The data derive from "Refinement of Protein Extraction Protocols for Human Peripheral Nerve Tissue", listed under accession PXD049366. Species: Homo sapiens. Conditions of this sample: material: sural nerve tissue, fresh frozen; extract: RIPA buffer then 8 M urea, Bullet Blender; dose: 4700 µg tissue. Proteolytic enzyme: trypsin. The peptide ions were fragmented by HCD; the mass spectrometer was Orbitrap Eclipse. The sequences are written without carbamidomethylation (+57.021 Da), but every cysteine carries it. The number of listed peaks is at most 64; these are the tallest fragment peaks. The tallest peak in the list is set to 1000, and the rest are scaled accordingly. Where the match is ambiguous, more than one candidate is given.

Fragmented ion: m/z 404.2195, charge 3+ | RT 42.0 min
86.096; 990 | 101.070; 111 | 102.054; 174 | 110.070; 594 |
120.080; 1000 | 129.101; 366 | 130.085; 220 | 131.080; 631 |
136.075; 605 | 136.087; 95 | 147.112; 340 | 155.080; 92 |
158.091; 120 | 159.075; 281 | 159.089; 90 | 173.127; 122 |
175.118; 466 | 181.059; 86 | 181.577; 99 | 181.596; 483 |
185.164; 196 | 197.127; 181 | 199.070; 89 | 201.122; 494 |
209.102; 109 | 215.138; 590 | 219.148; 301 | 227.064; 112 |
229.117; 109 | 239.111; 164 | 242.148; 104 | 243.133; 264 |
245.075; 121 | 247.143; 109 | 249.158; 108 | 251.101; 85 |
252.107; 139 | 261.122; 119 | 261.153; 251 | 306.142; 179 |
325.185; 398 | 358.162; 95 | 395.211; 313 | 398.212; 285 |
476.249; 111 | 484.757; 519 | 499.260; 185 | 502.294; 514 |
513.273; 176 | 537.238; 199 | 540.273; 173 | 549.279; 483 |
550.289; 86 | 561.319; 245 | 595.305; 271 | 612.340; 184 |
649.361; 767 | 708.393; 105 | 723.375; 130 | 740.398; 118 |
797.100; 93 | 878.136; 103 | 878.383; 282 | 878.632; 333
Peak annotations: 86.096 (Imm-L/I), 101.070 (Imm-Q), 102.054 (Imm-E), 110.070 (Imm-H), 129.101 (y1-H2O), 130.085 (y1-NH3), 131.080 (y2(2+)), 147.112 (y1), 215.138 (a2), 243.133 (b2), 261.153 (y2), 358.162 (b3), 398.212 (y3), 476.249 (y8-NH3(2+)), 484.757 (y8(2+)), 499.260 (y4), 540.273 (y9-H2O(2+)), 549.279 (y9(2+)), 612.340 (y5), 723.375 (y6-NH3), 740.398 (y6)
Proposed sequence: LEDLQLTHNK
How sure: 99%
Could also be: none close
Modifications: none
Chemical formula: C52H87N15O18
Calculated mass: 1209.6354 Da
Matched intensity: 40%
Backbone bonds with an ion: 9 of 9
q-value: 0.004
Protein: Lumican (LUM, P51884)
Organism: Homo sapiens
Precursor neutral mass: 1209.637 Da